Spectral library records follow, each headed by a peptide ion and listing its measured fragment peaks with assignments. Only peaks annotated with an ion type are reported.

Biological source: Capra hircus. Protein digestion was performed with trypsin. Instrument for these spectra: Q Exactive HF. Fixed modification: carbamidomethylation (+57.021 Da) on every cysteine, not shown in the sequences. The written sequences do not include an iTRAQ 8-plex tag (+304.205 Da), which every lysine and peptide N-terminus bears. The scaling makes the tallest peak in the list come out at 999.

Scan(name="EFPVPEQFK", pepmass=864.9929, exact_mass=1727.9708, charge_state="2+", peak_list={101.071: (42, "imm Q"), 169.134: (47, "PV-28 internal"), 197.129: (62, "PV internal"), 199.108: (58, "PE-28 internal"), 217.134: (42, "FP-28 internal"), 227.103: (140, "PE internal"), 245.129: (55, "FP internal"), 305.210: (137, "whole tag"), 355.161: (195, "PEQ internal"), 406.259: (134, "a1"), 434.251: (999, "b1"), 451.315: (248, "y1"), 502.231: (46, "PEQF internal"), 553.326: (272, "a2"), 563.308: (65, "b2-18"), 581.319: (535, "b2"), 598.386: (115, "y2"), 678.373: (249, "b3"), 709.413: (71, "y3-17"), 726.443: (64, "y3"), 749.447: (186, "a4"), 777.442: (284, "b4"), 952.540: (448, "y5"), 1003.553: (55, "b6"), 1051.612: (36, "y6"), 1148.656: (91, "y7"), 1295.726: (60, "y8")})
Estimated probability: 99%

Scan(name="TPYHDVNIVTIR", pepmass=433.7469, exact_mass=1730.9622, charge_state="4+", peak_list={110.071: (929, "imm H"), 136.076: (140, "imm Y"), 158.093: (91, "y1-17"), 175.119: (590, "y1"), 187.144: (379, "TI-28 internal"), 215.139: (59, "TI internal"), 253.094: (239, "HD internal"), 271.178: (112, "y2-17"), 288.204: (100, "y2"), 389.251: (825, "y3"), 402.220: (174, "b4^2+"), 406.255: (277, "b1"), 450.727: (112, "b5-18^2+"), 459.733: (999, "b5^2+"), 466.208: (68, "HDVN internal"), 488.320: (296, "y4"), 509.270: (121, "b6^2+"), 513.208: (102, "PYHD internal"), 557.787: (55, "b7-17^2+"), 566.289: (107, "b7^2+"), 638.378: (118, "a3"), 666.373: (408, "b3")})
Estimated probability: 99%

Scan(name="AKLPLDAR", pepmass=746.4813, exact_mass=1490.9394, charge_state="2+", peak_list={175.119: (221, "y1"), 229.130: (46, "y2-17"), 246.156: (999, "y2"), 305.210: (126, "whole tag"), 344.162: (37, "y3-17"), 348.250: (35, "a1"), 361.184: (135, "y3"), 376.248: (83, "b1"), 571.318: (51, "y5"), 684.401: (56, "y6"), 808.537: (97, "b2"), 893.636: (47, "a3"), 921.625: (50, "b3"), 1246.797: (73, "b6")})
Estimated probability: 90%

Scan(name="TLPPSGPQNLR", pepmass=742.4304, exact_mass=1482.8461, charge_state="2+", peak_list={175.119: (114, "y1"), 378.262: (34, "a1"), 385.220: (30, "y3-17"), 406.257: (308, "b1"), 434.736: (48, "y8^2+"), 453.248: (42, "PQNL internal"), 483.263: (80, "y9^2+"), 491.347: (104, "a2"), 501.331: (88, "b2-18"), 519.340: (160, "b2"), 564.277: (70, "PPSGPQ internal"), 627.358: (54, "y5"), 667.355: (38, "y6-17"), 684.375: (66, "y6"), 771.411: (67, "y7"), 851.438: (61, "y8-17"), 868.466: (229, "y8"), 947.500: (43, "y9-18"), 948.490: (288, "y9-17"), 965.518: (999, "y9"), 1078.602: (232, "y10")})
Estimated probability: 99%